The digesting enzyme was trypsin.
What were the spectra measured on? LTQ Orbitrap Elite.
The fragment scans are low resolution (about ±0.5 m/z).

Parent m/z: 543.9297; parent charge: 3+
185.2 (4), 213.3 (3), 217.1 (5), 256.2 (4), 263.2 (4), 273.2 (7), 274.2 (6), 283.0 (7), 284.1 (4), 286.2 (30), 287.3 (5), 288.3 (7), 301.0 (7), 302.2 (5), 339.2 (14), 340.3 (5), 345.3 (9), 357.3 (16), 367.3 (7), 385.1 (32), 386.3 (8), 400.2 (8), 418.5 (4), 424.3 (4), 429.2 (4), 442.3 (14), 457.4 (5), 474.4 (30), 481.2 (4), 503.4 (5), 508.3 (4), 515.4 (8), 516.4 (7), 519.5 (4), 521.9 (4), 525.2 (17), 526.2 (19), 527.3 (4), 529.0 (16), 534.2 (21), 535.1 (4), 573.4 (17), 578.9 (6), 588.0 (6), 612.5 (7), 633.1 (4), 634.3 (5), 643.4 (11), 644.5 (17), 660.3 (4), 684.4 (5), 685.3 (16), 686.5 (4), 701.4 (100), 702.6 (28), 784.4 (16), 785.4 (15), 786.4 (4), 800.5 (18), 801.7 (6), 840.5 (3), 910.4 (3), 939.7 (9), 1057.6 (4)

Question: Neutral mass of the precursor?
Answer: 1628.767 Da, the result of (m/z minus 1.00728) times 3.

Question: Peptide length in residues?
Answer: 15 residues.

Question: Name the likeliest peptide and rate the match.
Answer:
1. GSQDSPENELGLDLR, 0.98

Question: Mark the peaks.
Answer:
256.2 → b3-NH3+
273.2 → b3+
288.3 → y2+
385.1 → y3-H2O+
386.3 → y3-H2O+ 13C
573.4 → y5+
701.4 → b7+
702.6 → b7+ 13C
1057.6 → b10+